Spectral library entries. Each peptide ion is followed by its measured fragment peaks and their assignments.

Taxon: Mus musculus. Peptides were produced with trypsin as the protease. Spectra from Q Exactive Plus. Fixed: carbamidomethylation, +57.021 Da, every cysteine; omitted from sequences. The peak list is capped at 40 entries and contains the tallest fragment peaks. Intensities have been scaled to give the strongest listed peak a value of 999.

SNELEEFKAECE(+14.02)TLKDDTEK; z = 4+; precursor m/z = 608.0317
x=175.119 y=424
x=185.055 y=675 = b2-17
x=197.129 y=250 = internal TL-18
x=202.082 y=860 = b2
x=215.138 y=999 = internal TL
x=243.134 y=519 = internal EL
x=275.080 y=410
x=314.096 y=527 = b3-17
x=331.125 y=190 = b3
x=377.202 y=505 = y3
x=381.175 y=448
x=399.189 y=710
x=492.228 y=200 = y4
x=589.329 y=193
x=613.622 y=324
x=626.787 y=357 = y10(2+)
x=638.306 y=576
x=656.633 y=476
x=656.970 y=798
x=662.634 y=473 = y16(3+)
x=700.329 y=480 = y17(3+)
x=726.834 y=753 = y12(2+)
x=735.347 y=667 = y6
x=737.366 y=494
x=737.674 y=212
x=738.010 y=442
x=738.358 y=190
x=758.457 y=400
x=759.443 y=188
x=790.879 y=428 = y13(2+)
x=830.472 y=376
x=848.433 y=449 = y7
x=851.480 y=436
x=864.402 y=313 = y14(2+)
x=864.916 y=209
x=928.931 y=193 = y15(2+)
x=941.464 y=828
x=949.480 y=352 = y8
x=993.453 y=202 = y16(2+)
x=1029.593 y=569
Posterior probability: 85%
Competing matches: SNELEEFKAE(+14.02)CETLKDDTEK (5%)

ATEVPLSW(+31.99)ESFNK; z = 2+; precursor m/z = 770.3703
x=120.080 y=30 = imm. F
x=129.102 y=80 = y1-18
x=145.097 y=77 = a2
x=147.113 y=24 = y1
x=155.081 y=357 = b2-18
x=173.092 y=164 = b2
x=175.119 y=31
x=183.112 y=81 = internal LS-18
x=183.149 y=116 = internal PL-28
x=201.123 y=68 = internal LS
x=203.101 y=20
x=211.144 y=66 = internal PL
x=229.118 y=24 = internal EV
x=256.129 y=23
x=261.156 y=55 = y2
x=284.123 y=771 = b3-18
x=302.134 y=507 = b3
x=343.123 y=62
x=373.206 y=97 = a4
x=383.192 y=62 = b4-18
x=401.202 y=61 = b4
x=435.153 y=26 = internal SW(+31.99)E
x=495.254 y=100 = y4
x=561.262 y=28 = y9-18(2+)
x=570.269 y=230 = y9(2+)
x=624.297 y=28 = y5
x=645.283 y=67 = internal PLSW(+31.99)E
x=714.307 y=27
x=732.314 y=55 = internal PLSW(+31.99)ES
x=825.345 y=52 = y6-17
x=842.361 y=29 = y6
x=875.445 y=27
x=929.398 y=208 = y7
x=993.421 y=25
x=994.402 y=39
x=1042.470 y=75
x=1079.526 y=101
x=1121.518 y=75 = y9-18
x=1139.534 y=999 = y9
x=1238.591 y=61 = y10
Posterior probability: 90%